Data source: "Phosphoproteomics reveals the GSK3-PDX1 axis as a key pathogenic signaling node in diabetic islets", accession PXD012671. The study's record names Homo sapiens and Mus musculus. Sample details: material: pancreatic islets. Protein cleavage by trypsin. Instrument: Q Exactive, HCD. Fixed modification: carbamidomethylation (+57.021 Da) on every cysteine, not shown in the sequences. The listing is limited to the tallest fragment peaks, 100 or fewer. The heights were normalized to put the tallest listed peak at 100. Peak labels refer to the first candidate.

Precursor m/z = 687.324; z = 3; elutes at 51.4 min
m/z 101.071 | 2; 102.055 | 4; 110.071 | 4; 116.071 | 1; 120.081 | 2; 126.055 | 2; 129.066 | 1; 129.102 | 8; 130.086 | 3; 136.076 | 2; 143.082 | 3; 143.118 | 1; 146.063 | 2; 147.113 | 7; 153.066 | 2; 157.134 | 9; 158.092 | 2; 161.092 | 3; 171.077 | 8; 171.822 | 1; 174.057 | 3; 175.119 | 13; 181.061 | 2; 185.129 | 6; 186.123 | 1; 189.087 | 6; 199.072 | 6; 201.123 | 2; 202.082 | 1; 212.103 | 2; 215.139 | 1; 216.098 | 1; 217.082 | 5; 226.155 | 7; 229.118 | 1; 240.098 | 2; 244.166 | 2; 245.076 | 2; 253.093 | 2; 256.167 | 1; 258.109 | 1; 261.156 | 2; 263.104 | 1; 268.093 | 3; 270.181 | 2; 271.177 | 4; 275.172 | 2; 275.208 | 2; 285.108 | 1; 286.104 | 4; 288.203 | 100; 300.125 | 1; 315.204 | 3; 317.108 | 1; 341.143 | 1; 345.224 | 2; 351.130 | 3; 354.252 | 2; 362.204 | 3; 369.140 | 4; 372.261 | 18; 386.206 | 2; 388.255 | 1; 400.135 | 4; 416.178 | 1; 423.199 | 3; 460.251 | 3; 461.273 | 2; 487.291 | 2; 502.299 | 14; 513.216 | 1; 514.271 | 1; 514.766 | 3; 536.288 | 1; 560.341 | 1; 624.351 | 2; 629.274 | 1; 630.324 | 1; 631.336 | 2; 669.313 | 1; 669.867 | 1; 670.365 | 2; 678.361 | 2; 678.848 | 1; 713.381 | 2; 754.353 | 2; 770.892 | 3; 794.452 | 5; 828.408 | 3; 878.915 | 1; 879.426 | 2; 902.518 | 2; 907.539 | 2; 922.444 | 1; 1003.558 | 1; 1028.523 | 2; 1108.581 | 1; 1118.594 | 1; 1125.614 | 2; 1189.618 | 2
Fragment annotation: y_1 at 147.113; y_2 at 275.208; y_3 at 372.261; y_4 at 487.291; y_5 at 624.351; y_7 at 794.452; y_8 at 907.539; y_9 at 1125.614; y_11^2 at 669.867; y_12^2 at 713.381; y_13^2 at 770.892; y_14^2 at 828.408; y_16^2 at 922.444; b_2 at 217.082; y_1-H2O at 129.102; y_1-NH3 at 130.086; y_3-H2O at 354.252; y_9-NH3 at 1108.581; b_2-H2O at 199.072; b_3-H2O at 286.104; a_1 at 102.055; a_2 at 189.087; DSN internal at 317.108; DSNV internal at 416.178; GLHD internal at 423.199; Imm-H at 110.071
Best hit: ESSTDDSNVW(+31.99)IGLHDPKK
Estimated probability: 0.90
Modified residues: dioxidation on W10
Matched intensity: 26%
Bond coverage: 13 of 17
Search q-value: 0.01
Protein: Lithostathine-1-beta (REG1B, P48304)
Location: 90-107
Organism: Homo sapiens
Residues the ladder does not order: E1-S2, S3-T4, N8-V9, G12-L13